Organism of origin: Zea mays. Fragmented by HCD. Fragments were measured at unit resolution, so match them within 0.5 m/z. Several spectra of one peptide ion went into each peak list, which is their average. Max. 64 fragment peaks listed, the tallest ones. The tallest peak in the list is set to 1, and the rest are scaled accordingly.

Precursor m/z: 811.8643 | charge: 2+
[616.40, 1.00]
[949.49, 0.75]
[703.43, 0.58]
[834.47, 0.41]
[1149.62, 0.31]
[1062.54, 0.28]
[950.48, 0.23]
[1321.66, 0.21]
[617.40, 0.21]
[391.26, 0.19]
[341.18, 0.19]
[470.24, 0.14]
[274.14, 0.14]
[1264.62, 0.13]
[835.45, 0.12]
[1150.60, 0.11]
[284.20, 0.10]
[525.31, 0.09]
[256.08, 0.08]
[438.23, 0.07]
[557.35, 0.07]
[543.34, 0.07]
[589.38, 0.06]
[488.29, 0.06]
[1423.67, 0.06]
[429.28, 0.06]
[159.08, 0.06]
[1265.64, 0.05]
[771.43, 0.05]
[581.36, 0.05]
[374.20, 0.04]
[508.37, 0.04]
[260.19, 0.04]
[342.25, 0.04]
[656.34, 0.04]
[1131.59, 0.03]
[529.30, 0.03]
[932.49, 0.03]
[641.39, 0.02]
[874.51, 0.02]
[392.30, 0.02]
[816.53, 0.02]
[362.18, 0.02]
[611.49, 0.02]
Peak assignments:
m/z 391.26: y3
m/z 616.40: y5
m/z 703.43: y6
m/z 834.47: y7
m/z 949.49: y8
m/z 1062.54: y9
m/z 1149.62: y10
m/z 1264.62: y11
m/z 1321.66: y12
m/z 374.20: y3-17
m/z 816.53: y7-18
m/z 932.49: y8-17
m/z 1131.59: y10-18
m/z 284.20: b3-18
m/z 341.18: b4-18
m/z 543.34: b6-18
m/z 656.34: b7-18
m/z 771.43: b8-18
m/z 274.14: a3
m/z 392.30: y3 iso1
m/z 617.40: y5 iso1
m/z 835.45: y7 iso1
m/z 950.48: y8 iso1
m/z 1150.60: y10 iso1
m/z 1265.64: y11 iso1
Possible sequences:
1. LSTGDSLDMSPQDEK	99%
PTMs: none
Formula: C65H107N17O29S
Share of listed intensity explained: 84%
Backbone bonds with an ion: 9 of 14